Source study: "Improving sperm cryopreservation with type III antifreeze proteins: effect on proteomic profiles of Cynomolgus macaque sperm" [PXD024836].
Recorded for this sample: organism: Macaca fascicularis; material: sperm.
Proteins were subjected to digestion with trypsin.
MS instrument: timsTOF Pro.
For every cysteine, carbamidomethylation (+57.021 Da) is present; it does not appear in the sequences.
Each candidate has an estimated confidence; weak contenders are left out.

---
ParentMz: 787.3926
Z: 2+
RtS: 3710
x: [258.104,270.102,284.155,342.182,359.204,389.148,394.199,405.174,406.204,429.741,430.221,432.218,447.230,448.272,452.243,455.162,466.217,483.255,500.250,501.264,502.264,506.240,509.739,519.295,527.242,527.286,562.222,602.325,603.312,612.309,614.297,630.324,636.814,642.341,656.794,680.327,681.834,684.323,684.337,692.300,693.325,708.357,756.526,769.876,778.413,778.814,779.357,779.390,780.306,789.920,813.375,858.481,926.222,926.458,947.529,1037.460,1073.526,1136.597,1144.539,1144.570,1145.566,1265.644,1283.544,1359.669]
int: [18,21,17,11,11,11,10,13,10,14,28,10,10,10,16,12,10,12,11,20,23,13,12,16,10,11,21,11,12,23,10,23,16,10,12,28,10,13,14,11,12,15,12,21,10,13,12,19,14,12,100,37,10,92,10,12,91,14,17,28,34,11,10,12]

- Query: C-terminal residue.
  Lysine [K].

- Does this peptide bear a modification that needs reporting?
  No, none to report.

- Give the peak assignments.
  284.155 b3-H2O; 430.221 b4; 452.243 y4; 483.255 b5-H2O; 501.264 b5; 630.324 b6-H2O; 636.814 y11²⁺; 680.327 y12²⁺; 684.337 y6; 813.375 y7; 926.458 y8; 1073.526 y9; 1144.570 y10; 1145.566 y10 13C; 1359.669 y12

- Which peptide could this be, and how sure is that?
    LTSQAFIETMFASK (99%)

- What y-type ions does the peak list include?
  y4, y6, y7, y8, y9, y10, y11 and y12.

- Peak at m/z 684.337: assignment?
  The ion observed at m/z 684.337 is y6. It represents the last 6 residues (TMFASK), charge 1+.